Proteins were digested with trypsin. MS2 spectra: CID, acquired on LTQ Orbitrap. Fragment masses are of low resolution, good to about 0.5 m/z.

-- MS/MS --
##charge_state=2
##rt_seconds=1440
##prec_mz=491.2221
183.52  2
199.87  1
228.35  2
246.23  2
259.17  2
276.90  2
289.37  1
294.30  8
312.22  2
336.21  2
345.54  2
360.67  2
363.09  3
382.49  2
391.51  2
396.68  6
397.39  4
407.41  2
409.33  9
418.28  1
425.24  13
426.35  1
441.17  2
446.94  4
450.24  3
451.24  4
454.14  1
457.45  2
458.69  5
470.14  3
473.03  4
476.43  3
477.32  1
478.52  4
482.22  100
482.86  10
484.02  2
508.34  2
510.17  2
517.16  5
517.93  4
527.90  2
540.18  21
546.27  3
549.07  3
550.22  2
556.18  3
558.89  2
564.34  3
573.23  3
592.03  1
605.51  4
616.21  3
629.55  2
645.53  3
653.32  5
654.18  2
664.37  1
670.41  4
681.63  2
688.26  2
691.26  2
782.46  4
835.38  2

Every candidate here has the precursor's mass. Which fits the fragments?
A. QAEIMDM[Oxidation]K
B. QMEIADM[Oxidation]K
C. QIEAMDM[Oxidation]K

Answer: A
Totals of matched b and y ions: 10 for A, 5 for B and 6 for C.

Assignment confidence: secure, 99%
Explained peaks: 482.22 -> precursor-18^2+, 540.18 -> y4, 425.24 -> b4-17, 409.33 -> y3, 294.30 -> y2, 653.32 -> y5, 670.41 -> b6-18, 782.46 -> y6, 573.23 -> b5, 654.18 -> y5 isotope, 426.35 -> b4-17 isotope